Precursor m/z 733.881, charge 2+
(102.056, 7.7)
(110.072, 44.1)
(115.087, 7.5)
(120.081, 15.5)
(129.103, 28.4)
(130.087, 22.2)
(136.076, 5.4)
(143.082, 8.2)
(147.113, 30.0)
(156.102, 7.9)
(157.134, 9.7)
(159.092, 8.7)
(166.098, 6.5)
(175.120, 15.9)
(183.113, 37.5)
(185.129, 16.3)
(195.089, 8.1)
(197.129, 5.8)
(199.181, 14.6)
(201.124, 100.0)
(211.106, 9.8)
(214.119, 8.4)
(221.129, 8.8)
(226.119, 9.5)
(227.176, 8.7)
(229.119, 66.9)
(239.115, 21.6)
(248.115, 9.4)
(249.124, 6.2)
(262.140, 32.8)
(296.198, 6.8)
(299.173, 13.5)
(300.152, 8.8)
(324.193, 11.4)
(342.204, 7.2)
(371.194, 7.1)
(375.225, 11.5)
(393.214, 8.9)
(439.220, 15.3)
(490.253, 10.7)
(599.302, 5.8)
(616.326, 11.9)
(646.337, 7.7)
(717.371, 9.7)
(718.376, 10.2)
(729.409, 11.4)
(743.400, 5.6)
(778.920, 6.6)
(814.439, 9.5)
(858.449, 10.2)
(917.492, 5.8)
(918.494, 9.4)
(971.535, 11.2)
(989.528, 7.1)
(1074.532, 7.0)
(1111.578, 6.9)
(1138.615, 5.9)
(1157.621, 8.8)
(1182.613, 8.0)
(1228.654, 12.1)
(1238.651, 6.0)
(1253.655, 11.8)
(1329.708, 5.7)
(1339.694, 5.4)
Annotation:
| m/z | ion |
|---|---|
| 175.12 | y1 +R |
| 616.33 | y5 |
| 729.41 | y6 +L |
| 858.45 | y7 +E |
| 971.54 | y8 +L |
| 1157.62 | y9 +W |
| 1228.65 | y10 +A |
| 1329.71 | y11 +T |
| 239.12 | b2 +HT |
| 599.30 | y5-17 |
| 102.06 | Imm-E |
| 110.07 | Imm-H |
| 159.09 | Imm-W |
Peptide: HTAWLELPAC[+57.0215]LR
Reliability: very high, 99%
Close rivals: none close
Modifications: carbamidomethylation on C10 | Formula: C66H103N19O17S | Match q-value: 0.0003 | From protein: Nonsense-mediated mRNA decay protein (NCU01939, Q7SDN4) | Residues: 209-220 | Order not shown by the fragments: P8-L11

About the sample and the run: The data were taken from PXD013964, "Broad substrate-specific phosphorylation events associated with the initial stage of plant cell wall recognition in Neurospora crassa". organism=Neurospora crassa. Experimental condition: strain: FGSC 2489; genotype: wild type; medium: Vogel's salts, pre-grown on 2% sucrose; treatment: cellobiose; dose: 0.5%; time: 2 minute. Cleavage enzyme: trypsin. Spectrometer: Q Exactive.